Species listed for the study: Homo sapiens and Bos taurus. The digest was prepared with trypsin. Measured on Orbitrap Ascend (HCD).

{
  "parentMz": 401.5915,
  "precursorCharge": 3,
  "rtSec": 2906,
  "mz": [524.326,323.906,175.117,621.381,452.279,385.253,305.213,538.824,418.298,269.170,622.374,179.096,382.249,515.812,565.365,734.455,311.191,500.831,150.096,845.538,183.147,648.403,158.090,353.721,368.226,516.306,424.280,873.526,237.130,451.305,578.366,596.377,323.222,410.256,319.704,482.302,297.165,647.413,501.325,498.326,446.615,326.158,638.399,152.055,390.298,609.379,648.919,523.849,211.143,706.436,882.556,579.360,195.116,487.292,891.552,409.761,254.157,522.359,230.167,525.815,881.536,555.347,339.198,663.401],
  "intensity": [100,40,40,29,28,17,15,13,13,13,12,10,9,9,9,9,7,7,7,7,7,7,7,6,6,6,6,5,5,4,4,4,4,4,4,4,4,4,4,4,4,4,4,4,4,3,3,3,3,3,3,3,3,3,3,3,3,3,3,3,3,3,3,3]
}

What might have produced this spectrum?
[+304.2071]-FLPRPIR [good, 95%]

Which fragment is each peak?
y4-17 524.326 | y1 175.117 | y5-17 621.381 | b1 452.279 | y3 385.253 | tag ion 305.213 | b2 565.365 | y6-17 734.455 | y5-17^2 311.191 | internal-LP-28 183.147 | y1-17 158.090 | y3-17 368.226 | a1 424.280 | y5^2 319.704 | y5 638.399 | internal-LP 211.143 | b4^2 409.761 | internal-PR 254.157

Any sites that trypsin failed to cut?
None present.